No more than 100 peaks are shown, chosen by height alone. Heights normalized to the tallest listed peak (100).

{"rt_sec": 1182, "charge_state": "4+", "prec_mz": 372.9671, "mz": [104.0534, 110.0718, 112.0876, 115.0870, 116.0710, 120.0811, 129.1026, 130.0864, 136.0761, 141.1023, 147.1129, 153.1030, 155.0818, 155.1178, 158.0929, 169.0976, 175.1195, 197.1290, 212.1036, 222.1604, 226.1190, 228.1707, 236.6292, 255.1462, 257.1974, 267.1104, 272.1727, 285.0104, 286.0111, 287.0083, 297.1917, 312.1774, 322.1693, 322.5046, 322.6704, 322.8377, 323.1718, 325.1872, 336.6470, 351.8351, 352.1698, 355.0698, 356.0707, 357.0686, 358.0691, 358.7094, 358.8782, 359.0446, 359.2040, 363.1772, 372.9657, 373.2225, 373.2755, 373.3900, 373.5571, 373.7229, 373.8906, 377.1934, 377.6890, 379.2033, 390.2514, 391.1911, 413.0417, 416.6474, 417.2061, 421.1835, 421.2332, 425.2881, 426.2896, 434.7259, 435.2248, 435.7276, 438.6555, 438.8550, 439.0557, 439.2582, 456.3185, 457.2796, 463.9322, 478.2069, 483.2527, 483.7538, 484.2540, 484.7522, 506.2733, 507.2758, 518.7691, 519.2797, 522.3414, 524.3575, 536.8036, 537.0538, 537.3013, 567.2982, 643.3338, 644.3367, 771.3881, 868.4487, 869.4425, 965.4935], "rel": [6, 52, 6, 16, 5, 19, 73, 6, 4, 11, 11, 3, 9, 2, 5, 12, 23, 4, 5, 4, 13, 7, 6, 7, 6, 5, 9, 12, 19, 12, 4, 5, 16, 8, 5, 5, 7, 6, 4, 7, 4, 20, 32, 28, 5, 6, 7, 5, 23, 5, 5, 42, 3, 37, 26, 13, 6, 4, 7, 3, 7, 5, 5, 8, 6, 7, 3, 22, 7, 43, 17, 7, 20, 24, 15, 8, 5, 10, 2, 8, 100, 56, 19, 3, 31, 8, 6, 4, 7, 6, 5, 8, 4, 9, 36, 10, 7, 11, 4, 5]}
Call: VKKPAPPQHFSPR (99%)
Mods: none
Bonds covered: 12 of 12
From protein: Ubiquitin carboxyl-terminal hydrolase 36 (USP36, Q9P275)
Protein positions: 536-548
Neutral mass: 1487.839 Da
Explained peaks: 110.0718 H immonium; 112.0876 R-NH3 immonium; 120.0811 F immonium; 141.1023 PA-CO internal; 158.0929 y1-NH3; 169.0976 PA internal; 175.1195 y1; 226.1190 PQ internal; 228.1707 b2; 255.1462 y2-NH3; 257.1974 KK internal; 272.1727 y2; 297.1917 KPA internal; 322.1693 y5++; 322.6704 y5++ M+1; 323.1718 PPQ internal; 359.2040 y3; 363.1772 PQH internal; 372.9657 p++++; 377.1934 y6-H2O++; 377.6890 y6-NH3++; 421.2332 y11+++; 425.2881 KKPA internal; 426.2896 KKPA internal M+1; 434.7259 y7++; 435.2248 y7++ M+1; 435.7276 y7++ M+2; 463.9322 y12+++; 483.2527 y8++; 483.7538 y8++ M+1; 484.2540 y8++ M+2; 484.7522 y8++ M+3; 506.2733 y4; 507.2758 y4 M+1; 518.7691 y9++; 524.3575 b5; 567.2982 y10++; 643.3338 y5; 644.3367 y5 M+1; 771.3881 y6; 868.4487 y7; 965.4935 y8

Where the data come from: The sample was prepared from Homo sapiens. Sample details: treatment: SP1 motif DNA; method: label-free; digestion: trypsin and LysC. Enzyme: trypsin. Fragmentation | HCD.